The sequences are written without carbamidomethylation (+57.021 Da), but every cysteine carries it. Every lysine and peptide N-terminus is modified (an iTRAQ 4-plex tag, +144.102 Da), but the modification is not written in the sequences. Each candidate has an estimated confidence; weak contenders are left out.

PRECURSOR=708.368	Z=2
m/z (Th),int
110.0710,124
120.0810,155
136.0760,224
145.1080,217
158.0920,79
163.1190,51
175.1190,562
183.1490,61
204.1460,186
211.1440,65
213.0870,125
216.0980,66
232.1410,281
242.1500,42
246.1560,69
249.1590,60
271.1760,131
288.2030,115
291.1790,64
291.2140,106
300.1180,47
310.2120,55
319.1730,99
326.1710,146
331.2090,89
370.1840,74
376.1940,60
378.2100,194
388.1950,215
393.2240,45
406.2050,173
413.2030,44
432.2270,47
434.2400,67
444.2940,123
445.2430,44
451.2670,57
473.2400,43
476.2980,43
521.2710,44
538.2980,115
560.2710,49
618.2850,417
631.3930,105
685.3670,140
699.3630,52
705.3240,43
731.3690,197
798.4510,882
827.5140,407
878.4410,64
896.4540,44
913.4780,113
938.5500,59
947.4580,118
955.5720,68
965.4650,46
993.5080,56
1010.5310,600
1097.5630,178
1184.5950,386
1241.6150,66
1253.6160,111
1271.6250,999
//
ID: SSSPDLFSYIR, probability 99%
Modifications: only the fixed ones
Elemental formula: C61[13C]3H98N15[15N]O20
Theoretical neutral mass: 1414.7214 Da
Cleavages seen: 10 of 10
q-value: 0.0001
Taxon: Mus musculus
Measured neutral mass: 1414.721 Da
Specificity: one end was not made by the enzyme
Matched peaks: 175.1190 (y1), 288.2030 (y2), 451.2670 (y3), 538.2980 (y4), 685.3670 (y5), 798.4510 (y6), 913.4780 (y7), 1010.5310 (y8), 1097.5630 (y9), 1184.5950 (y10), 232.1410 (b1), 319.1730 (b2), 406.2050 (b3), 618.2850 (b5), 731.3690 (b6), 878.4410 (b7), 965.4650 (b8), 1241.6150 (b10), 158.0920 (y1-17), 271.1760 (y2-17), 434.2400 (y3-17), 521.2710 (y4-17), 896.4540 (y7-17), 993.5080 (y8-17), 388.1950 (b3-18), 947.4580 (b8-18), 204.1460 (a1), 291.1790 (a2), 378.2100 (a3), 699.3630 (p-18(2+)), 213.0870 (PD internal), 300.1180 (SPD internal), 326.1710 (PDL internal), 413.2030 (SPDL internal), 473.2400 (PDLF internal), 560.2710 (PDLFS internal), 120.0810 (imm F), 136.0760 (imm Y), 145.1080 (intact tag)

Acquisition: Sample from Mus musculus. Sample details: material: sperm; itraq mix: Cmtm4 knockout and wild type. Digestion of the proteins employed trypsin. Acquired on Q Exactive.